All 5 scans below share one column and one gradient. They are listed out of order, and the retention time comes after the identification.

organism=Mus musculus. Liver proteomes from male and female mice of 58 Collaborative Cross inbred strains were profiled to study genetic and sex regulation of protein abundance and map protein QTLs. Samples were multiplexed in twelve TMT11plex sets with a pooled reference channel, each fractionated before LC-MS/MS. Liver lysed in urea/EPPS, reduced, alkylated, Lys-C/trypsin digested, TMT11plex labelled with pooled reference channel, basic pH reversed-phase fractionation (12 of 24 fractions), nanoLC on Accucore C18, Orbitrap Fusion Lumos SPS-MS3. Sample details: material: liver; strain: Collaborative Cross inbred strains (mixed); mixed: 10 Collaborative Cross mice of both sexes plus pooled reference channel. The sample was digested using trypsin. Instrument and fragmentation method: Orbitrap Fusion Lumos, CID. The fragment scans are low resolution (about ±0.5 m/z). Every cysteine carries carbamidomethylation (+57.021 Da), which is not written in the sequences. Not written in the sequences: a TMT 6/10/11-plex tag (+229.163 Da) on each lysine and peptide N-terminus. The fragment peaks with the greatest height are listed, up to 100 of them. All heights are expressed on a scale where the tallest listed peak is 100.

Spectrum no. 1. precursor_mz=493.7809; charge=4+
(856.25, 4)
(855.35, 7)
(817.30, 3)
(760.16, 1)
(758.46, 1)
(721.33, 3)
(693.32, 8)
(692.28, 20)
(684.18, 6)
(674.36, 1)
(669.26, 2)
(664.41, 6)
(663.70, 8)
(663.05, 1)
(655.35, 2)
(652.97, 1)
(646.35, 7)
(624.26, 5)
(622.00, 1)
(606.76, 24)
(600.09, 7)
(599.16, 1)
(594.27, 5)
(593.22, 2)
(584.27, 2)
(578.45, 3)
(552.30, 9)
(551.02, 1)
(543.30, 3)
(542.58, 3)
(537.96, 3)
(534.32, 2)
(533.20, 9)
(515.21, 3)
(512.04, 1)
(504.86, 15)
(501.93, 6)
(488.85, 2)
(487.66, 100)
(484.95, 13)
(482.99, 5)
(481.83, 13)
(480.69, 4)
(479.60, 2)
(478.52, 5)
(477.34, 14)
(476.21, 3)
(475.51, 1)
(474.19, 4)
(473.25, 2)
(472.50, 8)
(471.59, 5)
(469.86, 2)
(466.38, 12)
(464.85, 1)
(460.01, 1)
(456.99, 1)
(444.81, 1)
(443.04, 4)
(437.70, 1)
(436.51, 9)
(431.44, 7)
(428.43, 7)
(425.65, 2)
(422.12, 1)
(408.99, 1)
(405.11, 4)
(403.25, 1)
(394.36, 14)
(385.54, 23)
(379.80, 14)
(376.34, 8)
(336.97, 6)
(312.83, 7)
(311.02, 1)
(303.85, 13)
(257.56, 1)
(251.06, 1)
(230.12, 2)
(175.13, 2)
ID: DTSLNGFHIPKER [very high, 99%]
Matched peaks: 606.76 [y8²⁺], 504.86 [y6²⁺], 379.80 [y4²⁺], 303.85 [y2], 436.51 [y5²⁺], 533.20 [b3], 646.35 [b4], 515.21 [b3-H2O], 578.45 [y7²⁺], 817.30 [b6], 534.32 [b3 isotope]
Recorded at 12.8 min

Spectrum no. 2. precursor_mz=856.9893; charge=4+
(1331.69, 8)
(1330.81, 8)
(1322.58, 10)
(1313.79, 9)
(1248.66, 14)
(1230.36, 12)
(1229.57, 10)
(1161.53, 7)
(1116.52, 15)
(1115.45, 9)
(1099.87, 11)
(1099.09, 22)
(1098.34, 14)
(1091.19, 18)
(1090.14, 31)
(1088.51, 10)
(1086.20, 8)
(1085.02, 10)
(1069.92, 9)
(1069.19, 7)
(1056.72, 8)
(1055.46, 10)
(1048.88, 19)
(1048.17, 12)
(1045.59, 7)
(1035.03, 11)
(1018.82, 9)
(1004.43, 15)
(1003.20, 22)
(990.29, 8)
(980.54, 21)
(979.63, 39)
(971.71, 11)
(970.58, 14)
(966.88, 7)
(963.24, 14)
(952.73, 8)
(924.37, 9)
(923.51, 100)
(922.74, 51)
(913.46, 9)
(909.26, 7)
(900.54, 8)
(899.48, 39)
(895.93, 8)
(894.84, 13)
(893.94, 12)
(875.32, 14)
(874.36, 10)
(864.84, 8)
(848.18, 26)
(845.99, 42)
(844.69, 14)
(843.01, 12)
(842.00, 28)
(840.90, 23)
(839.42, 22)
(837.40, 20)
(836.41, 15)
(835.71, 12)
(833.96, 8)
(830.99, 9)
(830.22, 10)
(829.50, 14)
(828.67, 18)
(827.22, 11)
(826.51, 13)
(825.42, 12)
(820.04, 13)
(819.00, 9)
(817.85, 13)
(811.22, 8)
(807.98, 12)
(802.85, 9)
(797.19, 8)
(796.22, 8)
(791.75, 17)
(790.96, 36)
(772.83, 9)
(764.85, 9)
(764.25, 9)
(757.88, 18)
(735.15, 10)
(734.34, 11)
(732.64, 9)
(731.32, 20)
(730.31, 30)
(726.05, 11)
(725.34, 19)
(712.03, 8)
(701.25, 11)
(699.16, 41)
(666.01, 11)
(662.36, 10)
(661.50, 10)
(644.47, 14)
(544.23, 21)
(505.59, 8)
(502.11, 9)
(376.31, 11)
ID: EVITSDELLTHLGNCLLSIKPQEK [very high, 99%]
Matched peaks: 923.51 [y12²⁺], 699.16 [y14³⁺], 899.48 [b20³⁺], 979.63 [y13²⁺], 790.96 [b12²⁺], 730.31 [y4], 1116.52 [b8], 1048.17 [y14²⁺], 376.31 [y1], 874.36 [b6], 1229.57 [b9], 1330.81 [b10]
Recorded at 123.2 min

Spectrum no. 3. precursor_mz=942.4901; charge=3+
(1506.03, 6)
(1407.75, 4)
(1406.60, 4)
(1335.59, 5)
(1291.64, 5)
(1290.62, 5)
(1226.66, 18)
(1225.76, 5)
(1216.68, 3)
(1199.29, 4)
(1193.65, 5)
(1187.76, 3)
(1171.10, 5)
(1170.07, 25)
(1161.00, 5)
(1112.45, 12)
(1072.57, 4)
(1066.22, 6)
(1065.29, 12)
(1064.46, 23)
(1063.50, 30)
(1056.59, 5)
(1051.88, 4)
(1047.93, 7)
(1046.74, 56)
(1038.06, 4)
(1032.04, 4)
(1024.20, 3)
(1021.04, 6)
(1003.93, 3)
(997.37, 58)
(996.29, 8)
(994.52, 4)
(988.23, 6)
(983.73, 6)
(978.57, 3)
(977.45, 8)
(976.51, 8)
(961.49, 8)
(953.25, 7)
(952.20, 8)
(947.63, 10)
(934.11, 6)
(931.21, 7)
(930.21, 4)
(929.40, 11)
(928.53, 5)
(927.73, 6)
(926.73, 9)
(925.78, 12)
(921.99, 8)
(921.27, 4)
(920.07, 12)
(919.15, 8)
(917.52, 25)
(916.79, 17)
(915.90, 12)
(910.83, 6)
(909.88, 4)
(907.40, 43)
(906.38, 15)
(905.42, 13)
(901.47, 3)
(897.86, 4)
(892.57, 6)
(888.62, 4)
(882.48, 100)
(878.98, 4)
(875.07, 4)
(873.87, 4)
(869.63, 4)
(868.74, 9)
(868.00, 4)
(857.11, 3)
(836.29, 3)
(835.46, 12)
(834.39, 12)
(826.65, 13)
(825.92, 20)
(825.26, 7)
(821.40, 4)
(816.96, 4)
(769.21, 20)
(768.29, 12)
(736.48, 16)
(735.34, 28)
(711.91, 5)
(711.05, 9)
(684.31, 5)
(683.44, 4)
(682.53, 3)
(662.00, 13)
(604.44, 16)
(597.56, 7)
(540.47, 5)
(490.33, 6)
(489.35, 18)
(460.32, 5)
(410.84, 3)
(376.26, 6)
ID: AGGMHHVCIEVDNISAAVMDLK [very high, 99%]
Matched peaks: 1063.50 [y8], 735.34 [y4], 1064.46 [y8 isotope], 489.35 [y2], 604.44 [y3], 736.48 [y4 isotope], 905.42 [y6], 834.39 [y5], 768.29 [b12²⁺], 925.78 [b15²⁺], 711.05 [b11²⁺], 976.51 [y7], 825.26 [b13²⁺], 376.26 [y1], 490.33 [y2 isotope], 1291.64 [y10 isotope], 1290.62 [y10], 873.87 [y14²⁺], 901.47 [b7-H2O]
Recorded at 84.9 min

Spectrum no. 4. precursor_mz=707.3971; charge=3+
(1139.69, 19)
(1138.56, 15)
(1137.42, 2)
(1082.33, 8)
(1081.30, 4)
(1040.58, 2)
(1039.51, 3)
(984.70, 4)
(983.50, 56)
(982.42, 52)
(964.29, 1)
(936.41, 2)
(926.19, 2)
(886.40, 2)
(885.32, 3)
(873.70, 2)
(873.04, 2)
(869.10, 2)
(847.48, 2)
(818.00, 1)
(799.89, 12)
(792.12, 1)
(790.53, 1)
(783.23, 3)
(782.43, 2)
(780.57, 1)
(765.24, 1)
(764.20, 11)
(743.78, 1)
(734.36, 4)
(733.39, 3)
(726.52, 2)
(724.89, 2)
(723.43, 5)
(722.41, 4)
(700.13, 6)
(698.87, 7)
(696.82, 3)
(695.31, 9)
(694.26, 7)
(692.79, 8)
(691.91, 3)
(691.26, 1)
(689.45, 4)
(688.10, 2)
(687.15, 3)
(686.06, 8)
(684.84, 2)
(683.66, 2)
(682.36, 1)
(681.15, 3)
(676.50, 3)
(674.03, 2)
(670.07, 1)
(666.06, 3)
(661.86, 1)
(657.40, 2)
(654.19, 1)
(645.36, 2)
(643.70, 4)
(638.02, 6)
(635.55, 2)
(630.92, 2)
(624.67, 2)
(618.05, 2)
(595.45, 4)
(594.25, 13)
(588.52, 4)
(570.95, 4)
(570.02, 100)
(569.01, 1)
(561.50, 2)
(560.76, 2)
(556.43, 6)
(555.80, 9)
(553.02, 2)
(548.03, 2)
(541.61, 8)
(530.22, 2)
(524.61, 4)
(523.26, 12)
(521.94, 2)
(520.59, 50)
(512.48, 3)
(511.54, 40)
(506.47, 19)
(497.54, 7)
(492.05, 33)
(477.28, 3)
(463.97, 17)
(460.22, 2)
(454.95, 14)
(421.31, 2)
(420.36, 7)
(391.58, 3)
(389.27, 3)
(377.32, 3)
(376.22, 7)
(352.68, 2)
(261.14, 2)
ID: WGTAHGSIVPYQAFK [very high, 99%]
Matched peaks: 570.02 [b9²⁺], 982.42 [y6], 520.59 [b8²⁺], 511.54 [b8-H2O²⁺], 492.05 [y6²⁺], 463.97 [b7²⁺], 1138.56 [b9], 454.95 [b7-H2O²⁺], 594.25 [y3], 523.26 [y2], 799.89 [b13²⁺], 764.20 [b12²⁺ or b5-H2O], 541.61 [y7²⁺], 376.22 [y1], 595.45 [y3 isotope], 722.41 [y4], 1039.51 [b8], 377.32 [y1 isotope], 782.43 [b5], 645.36 [b4], 1040.58 [b8 isotope], 873.04 [b14²⁺]
Recorded at 50.1 min

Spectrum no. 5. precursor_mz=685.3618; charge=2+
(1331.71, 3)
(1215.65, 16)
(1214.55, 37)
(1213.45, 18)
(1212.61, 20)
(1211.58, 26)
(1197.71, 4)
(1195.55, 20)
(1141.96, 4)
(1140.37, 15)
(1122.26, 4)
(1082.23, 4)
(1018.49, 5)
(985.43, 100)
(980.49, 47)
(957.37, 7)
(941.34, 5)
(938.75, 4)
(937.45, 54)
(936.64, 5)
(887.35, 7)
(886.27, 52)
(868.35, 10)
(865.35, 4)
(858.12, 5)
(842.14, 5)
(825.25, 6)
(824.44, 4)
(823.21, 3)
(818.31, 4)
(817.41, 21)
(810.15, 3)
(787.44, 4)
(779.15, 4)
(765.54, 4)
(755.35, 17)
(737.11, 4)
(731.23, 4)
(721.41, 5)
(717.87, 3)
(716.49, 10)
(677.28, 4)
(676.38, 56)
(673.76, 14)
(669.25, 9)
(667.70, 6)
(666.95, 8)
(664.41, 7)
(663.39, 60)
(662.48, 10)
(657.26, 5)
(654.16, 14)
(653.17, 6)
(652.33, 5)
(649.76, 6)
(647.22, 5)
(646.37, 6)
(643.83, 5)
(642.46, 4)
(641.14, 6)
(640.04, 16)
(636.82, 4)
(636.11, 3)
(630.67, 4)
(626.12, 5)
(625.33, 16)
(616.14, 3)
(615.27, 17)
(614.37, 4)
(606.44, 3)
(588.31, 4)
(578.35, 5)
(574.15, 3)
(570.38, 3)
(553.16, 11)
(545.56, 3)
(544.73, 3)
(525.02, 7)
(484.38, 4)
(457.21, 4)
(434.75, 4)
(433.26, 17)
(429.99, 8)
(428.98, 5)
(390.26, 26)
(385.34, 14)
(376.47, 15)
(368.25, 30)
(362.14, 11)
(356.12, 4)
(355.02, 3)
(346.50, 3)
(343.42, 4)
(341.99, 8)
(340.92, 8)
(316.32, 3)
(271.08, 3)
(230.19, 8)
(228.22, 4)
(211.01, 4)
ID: CYTTMVPLR [very high, 99%]
Matched peaks: 985.43 [b6], 676.38 [prec-H2O²⁺], 886.27 [b5], 980.49 [y8], 390.26 [b1], 817.41 [y7], 1195.55 [b8], 755.35 [b4], 615.27 [y5], 385.34 [y3], 654.16 [b3], 553.16 [b2], 362.14 [a1], 716.49 [y6], 868.35 [b5-H2O], 887.35 [b5 isotope], 484.38 [y4], 818.31 [y7 isotope], 616.14 [y5 isotope]
Recorded at 18.2 min